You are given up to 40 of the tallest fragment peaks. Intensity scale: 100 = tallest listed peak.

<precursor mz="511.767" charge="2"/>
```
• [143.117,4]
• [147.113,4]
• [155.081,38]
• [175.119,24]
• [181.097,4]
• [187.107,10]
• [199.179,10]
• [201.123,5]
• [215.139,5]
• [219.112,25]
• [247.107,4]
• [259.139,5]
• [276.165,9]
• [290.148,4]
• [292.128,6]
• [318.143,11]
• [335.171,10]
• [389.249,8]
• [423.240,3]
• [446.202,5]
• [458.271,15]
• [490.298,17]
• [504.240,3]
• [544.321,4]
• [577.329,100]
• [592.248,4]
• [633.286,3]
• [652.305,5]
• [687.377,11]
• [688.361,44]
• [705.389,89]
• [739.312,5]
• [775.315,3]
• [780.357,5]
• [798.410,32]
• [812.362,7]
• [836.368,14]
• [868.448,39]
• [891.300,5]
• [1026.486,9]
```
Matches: {"(+26.02)-AGYQSTLTR": "85%", "anything else": "15%"}
Mods: an acetaldehyde adduct on the N-terminus; Share of listed intensity explained: 68%; Backbone bonds with an ion: 7 of 8; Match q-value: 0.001; Organism: Homo sapiens; Measured neutral mass: 1021.519 Da
Assignments: 155.081: b2; 175.119: y1; 215.139: int(TL); 259.139: y2-NH3; 276.165: y2; 290.148: a3; 292.128: int(YQ); 318.143: b3; 389.249: y3; 446.202: b4; 490.298: y4; 577.329: y5; 687.377: y6-H2O; 688.361: y6-NH3; 705.389: y6; 868.448: y7

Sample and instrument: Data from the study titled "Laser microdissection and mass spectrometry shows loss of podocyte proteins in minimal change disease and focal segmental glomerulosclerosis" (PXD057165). Sampled organism(s): Homo sapiens. Recorded for this sample: material: kidney glomeruli (laser-microdissected, FFPE biopsy); clinical group: membranous nephropathy. Cleaved with trypsin. The instrument was Q Exactive.